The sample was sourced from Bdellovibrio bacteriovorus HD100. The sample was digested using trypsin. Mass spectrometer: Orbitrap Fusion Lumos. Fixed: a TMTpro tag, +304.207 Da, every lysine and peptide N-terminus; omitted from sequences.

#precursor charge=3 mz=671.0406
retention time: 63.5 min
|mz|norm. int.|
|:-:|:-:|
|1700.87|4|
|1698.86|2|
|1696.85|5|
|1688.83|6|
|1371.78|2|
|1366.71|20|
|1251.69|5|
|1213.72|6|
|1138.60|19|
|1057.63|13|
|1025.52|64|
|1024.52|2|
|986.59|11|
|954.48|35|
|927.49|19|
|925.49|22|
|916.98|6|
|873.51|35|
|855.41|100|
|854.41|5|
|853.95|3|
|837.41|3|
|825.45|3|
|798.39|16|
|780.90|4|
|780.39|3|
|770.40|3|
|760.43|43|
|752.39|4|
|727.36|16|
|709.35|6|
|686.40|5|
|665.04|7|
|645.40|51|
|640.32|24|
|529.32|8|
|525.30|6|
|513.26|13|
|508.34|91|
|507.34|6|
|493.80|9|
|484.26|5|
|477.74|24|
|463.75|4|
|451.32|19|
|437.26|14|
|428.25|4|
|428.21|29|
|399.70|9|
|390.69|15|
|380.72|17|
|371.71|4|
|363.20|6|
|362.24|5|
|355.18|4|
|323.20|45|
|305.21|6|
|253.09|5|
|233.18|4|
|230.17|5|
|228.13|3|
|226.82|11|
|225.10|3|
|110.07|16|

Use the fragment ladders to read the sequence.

Since the precursor at m/z 671.0406 has charge 3+, its neutral mass is 2010.100 Da.

Take water plus a proton (19.018) as the start and read the y series from the C-terminus:
y1 451.32: +432.30 = K(+304.21)
y2 508.34: +57.02 = G
y3 645.40: +137.06 = H
y4 760.43: +115.03 = D
y5 873.51: +113.08 = L/I
y6 986.59: +113.08 = L/I
y7 1057.63: +71.04 = A
y ion 1213.72: +156.09 = maybe R, or G + V; order not shown
y ion 1371.78: +158.06 = maybe A + S, or G + T; order not shown
Mass difference, last y ion to MH+: 639.33 = a gap of unknown composition

Reading from the N-terminal end, the b series starts at a proton (1.007):
b1 362.24: +361.23 = G with the terminal +304.21
b2 525.30: +163.06 = Y
b3 640.32: +115.02 = D
b4 727.36: +87.04 = S
b5 798.39: +71.03 = A
b6 855.41: +57.02 = G
b7 954.48: +99.07 = V
b8 1025.52: +71.04 = A
b9 1138.60: +113.08 = L/I
b10 1251.69: +113.09 = L/I
b11 1366.71: +115.02 = D
The whole peptide (MH+ - H2O) lies 626.39 above the last b ion, matching a gap of unknown composition

Match: GYDSAGVAILDHGK, calculated mass 2010.103 Da. Note that the steps do not separate L from I.

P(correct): 0.99
Annotation: y1 (451.32) | y2 (508.34) | y3 (645.40) | y3^2 (323.20) | y4 (760.43) | y4^2 (380.72) | y5 (873.51) | y5^2 (437.26) | y6 (986.59) | y6^2 (493.80) | y7 (1057.63) | y7^2 (529.32) | y9 (1213.72) | y11 (1371.78) | y11^2 (686.40) | y13^2 (825.45) | b1 (362.24) | b2 (525.30) | b3 (640.32) | b4 (727.36) | b5 (798.39) | b6 (855.41) | b7 (954.48) | b8 (1025.52) | b9 (1138.60) | b10 (1251.69) | b11 (1366.71) | b12^2 (752.39) | b13^2 (780.90) | y4-H2O^2 (371.71) | y5-H2O^2 (428.25) | b4-H2O (709.35) | b5-H2O (780.39) | b6-H2O (837.41) | a5 (770.40) | precursor-H2O^3 (665.04) | DH-CO internal (225.10) | AGV internal (228.13) | DH internal (253.09) | imm. H (110.07) | whole tag (305.21)